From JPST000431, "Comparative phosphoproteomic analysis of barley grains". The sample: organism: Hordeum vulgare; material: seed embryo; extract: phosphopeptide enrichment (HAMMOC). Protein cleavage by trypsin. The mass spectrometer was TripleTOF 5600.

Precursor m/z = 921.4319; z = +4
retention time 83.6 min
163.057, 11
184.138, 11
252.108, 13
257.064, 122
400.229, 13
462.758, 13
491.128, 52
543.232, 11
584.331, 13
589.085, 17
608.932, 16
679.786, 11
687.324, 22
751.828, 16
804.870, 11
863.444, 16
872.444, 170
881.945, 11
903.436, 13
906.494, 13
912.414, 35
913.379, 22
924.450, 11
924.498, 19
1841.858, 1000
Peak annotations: no ion series assigned
Call: no peptide assigned